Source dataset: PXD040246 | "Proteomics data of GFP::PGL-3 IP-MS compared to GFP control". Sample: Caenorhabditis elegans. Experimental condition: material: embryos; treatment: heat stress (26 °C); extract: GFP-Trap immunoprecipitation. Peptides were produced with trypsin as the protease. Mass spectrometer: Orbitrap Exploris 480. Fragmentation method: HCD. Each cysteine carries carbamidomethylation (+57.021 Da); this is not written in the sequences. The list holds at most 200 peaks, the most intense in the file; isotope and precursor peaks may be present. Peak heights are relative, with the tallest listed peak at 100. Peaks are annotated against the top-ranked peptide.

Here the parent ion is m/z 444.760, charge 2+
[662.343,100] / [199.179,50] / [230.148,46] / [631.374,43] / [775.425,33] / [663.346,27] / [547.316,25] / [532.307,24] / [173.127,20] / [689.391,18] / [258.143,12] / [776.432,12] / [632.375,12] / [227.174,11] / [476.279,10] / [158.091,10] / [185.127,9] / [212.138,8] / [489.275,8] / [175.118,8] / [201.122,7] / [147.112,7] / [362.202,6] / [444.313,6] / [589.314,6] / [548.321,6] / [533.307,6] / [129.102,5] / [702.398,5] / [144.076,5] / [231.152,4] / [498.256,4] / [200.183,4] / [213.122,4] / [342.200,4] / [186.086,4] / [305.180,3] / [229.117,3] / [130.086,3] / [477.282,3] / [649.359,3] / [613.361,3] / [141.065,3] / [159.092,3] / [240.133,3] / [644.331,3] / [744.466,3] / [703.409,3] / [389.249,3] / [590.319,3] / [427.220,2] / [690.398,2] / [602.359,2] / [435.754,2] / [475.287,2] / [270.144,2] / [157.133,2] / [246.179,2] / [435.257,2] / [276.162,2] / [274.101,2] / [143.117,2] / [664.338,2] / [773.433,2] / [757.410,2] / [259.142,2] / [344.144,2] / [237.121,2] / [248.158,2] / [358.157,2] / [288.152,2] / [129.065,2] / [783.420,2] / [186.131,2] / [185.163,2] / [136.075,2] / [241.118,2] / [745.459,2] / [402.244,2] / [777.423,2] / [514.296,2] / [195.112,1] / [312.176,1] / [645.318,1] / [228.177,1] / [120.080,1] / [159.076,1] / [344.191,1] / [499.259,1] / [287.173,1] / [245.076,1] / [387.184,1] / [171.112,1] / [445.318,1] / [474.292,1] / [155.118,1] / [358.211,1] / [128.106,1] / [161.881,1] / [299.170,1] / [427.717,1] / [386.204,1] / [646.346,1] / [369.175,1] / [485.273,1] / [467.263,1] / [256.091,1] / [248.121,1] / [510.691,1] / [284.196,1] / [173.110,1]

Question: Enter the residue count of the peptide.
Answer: Residues: 8.

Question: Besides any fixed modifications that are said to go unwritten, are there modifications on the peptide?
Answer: No, there is none to report.

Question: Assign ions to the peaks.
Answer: y1 +R 175.118 | y2 +T 276.162 | y3 +L 389.249 | y4 +S 476.279 | y5 +A 547.316 | y6 +D 662.343 | y7 +L 775.425 | b2 +IL 227.174 | b3 +D 342.200 | y1-NH3 158.091 | y6-H2O 644.331 | y6-NH3 645.318 | y7-H2O 757.410 | a2 199.179 | precursor-H2O(2+) 435.754 | int AS-H2O 141.065 | int AS 159.076 | int SL-CO 173.127 | int SL 201.122 | int LD 229.117 | int DAS-H2O 256.091 | int DAS 274.101 | int LDAS 387.184 | a2 M+1 200.183 | b2 M+1 228.177 | y4 M+1 477.282 | y5 M+1 548.321 | y6 M+1 663.346 | y7 M+1 776.432

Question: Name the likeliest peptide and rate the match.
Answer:
1) ILDASLTR: 0.99

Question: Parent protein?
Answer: DNA polymerase (pola-1, C7IVS4), residues 1063 to 1070.

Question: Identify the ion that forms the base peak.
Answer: The ion at m/z 662.343 is y6, corresponding to the last 6 residues (DASLTR), charge 1+.